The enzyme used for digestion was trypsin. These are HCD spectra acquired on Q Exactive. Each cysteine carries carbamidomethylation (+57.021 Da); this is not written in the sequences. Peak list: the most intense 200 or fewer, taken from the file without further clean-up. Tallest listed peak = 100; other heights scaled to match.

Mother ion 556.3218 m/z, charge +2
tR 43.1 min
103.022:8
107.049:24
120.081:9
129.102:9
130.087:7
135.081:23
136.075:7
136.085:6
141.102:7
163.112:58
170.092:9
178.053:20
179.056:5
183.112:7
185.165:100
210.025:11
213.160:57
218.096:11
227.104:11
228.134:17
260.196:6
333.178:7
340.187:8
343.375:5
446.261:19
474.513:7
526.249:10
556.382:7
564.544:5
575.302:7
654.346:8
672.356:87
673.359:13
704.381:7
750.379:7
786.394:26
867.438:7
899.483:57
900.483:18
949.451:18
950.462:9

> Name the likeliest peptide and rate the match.
LVLNPELGEK 0.99

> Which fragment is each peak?
185.165 a_2; 672.356 y_6; 899.483 y_8; 213.160 b_2; 786.394 y_7; 446.261 y_4; 900.483 y_8 M+1; 228.134 int. LN; 673.359 y_6 M+1; 227.104 int. PE; 526.249 int. PELGE; 129.102 y_1-18; 654.346 y_6-18; 340.187 int. PEL; 333.178 y_3; 130.087 y_1-17; 575.302 y_5

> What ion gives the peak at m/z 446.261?
That's y_4 at m/z 446.261, in other words the last 4 residues (LGEK), charge 1+.

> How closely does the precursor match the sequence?
m/z calculated: 556.3215. Resulting error: +0.5 ppm.

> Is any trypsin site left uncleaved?
No site was missed.

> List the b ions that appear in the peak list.
b2.